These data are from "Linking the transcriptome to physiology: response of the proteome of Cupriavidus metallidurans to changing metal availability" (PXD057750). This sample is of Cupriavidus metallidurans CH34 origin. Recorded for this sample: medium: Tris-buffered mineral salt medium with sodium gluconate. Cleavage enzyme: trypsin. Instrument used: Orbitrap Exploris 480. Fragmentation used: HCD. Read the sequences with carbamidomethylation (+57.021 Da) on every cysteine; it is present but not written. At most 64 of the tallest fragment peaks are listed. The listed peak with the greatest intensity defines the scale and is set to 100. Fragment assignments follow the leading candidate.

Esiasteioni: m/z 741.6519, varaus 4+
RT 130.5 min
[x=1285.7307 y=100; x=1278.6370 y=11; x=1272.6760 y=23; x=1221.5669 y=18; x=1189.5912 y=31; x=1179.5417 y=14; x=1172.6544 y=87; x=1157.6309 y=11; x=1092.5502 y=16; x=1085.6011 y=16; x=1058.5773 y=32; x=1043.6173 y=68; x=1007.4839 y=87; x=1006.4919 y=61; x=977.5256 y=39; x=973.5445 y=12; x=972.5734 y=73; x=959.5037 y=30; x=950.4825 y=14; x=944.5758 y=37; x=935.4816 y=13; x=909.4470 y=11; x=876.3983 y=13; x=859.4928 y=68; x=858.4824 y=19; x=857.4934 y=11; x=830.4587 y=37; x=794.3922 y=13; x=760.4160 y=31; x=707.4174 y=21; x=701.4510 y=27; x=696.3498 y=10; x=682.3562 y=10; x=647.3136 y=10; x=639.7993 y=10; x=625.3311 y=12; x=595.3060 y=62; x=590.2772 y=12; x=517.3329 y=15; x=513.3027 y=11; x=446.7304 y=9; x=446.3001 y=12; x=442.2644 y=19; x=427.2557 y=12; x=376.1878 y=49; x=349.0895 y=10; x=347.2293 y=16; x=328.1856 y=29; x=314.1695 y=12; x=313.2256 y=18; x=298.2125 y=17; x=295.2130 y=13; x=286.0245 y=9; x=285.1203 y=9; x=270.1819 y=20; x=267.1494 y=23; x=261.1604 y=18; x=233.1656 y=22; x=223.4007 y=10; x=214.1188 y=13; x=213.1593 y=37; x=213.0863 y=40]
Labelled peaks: y3 +LSK at 347.2293, y4 +V at 446.3001, y5 +A at 517.3329, y7 +AI at 701.4510, y10 +GSV at 944.5758, b3 +GGV at 214.1188, b10++ at 446.7304, b11 +D at 1007.4839, b13 +GD at 1179.5417, b13++ at 590.2772, b14++ +V at 639.7993, b15++ +L at 696.3498
Best candidate: GGVN(deam)GPVRPGDGDVLVTGASGGVGSVAIAVLSK
Confidence in the match: 0.80
Precursor neutral mass: 2962.578 Da